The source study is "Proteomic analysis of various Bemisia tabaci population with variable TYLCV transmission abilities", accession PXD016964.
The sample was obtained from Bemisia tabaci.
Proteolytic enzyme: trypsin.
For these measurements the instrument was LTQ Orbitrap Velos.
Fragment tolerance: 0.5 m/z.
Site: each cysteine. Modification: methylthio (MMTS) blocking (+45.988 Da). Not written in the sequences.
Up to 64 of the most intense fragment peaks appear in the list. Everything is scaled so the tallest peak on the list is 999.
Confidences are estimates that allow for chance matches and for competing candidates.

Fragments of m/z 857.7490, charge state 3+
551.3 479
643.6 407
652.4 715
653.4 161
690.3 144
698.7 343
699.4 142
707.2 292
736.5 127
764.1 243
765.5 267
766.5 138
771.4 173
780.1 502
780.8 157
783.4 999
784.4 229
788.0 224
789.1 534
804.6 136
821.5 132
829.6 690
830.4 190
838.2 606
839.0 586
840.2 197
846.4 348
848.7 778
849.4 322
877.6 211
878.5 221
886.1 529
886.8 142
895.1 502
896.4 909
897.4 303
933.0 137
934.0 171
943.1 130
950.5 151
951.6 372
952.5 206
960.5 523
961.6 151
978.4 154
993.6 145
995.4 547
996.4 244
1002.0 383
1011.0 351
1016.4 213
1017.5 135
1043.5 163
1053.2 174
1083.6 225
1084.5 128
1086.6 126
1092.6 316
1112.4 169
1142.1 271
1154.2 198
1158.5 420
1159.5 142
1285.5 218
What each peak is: 551.3 is y4, 652.4 is y5, 783.4 is y6, 896.4 is y7, 995.4 is y8, 1158.5 is y9, 1154.2 is y18++, 789.1 is b12++, 838.2 is b13++, 895.1 is b14++, 960.5 is b15++, 1011.0 is b16++, 1092.6 is b17++, 1142.1 is b18++, 878.5 is y7-H2O, 1083.6 is b17-H2O++, 653.4 is y5 M+1, 784.4 is y6 M+1, 897.4 is y7 M+1, 996.4 is y8 M+1, 1159.5 is y9 M+1
Possible sequences: {"TYPLHMQQNNWYVLMTYVNR": "90%"}
PTMs: none | Molecular formula: C117H171N31O31S2 | Calculated monoisotopic mass: 2570.2199 Da | Backbone bonds with an ion: 9 of 19 | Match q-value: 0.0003 | Organism: Bemisia tabaci | Observed mass: 2570.225 Da | Stretches of unproven order: T1-Y2, P3-W11, N19-R20